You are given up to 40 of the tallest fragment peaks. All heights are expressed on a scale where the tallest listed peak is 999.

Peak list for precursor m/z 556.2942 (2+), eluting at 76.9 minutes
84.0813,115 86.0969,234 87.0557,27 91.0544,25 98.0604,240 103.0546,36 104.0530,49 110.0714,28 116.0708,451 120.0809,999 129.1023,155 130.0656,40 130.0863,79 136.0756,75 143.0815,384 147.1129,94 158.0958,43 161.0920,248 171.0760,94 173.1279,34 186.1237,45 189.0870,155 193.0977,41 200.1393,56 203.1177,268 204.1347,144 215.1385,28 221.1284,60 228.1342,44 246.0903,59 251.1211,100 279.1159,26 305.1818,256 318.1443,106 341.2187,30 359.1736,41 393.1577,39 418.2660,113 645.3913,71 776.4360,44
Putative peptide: STFMNIITGK
Confidence in the match: near certain, 99%
Modified residues: none
Mass error: -0.4 ppm
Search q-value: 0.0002
Precursor neutral mass: 1110.574 Da
Interpreted peaks: y1 at 147.11 | y2 at 204.13 | y3 at 305.18 | y4 at 418.27 | y6 at 645.39 | y7 at 776.44 | b2 at 189.09 | y1-H2O at 129.10 | y1-NH3 at 130.09 | y2-H2O at 186.12 | b2-H2O at 171.08 | b3-H2O at 318.14 | a2 at 161.09 | int NI-CO at 200.14 | int IT at 215.14 | int NI at 228.13 | int MN at 246.09 | int FM-CO at 251.12 | int FM at 279.12 | int NII at 341.22 | int MNI at 359.17 | int FMN at 393.16 | immonium K-NH3 at 84.08 | immonium L/I at 86.10 | immonium N at 87.06 | immonium M at 104.05 | immonium F at 120.08

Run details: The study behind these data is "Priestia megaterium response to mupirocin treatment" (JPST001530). The origin of the sample is Priestia megaterium NBRC 15308 = ATCC 14581. The sample: strain: NBRC 15308 (ATCC 14581). Proteolytic enzyme: trypsin. Instrument of acquisition: Q Exactive.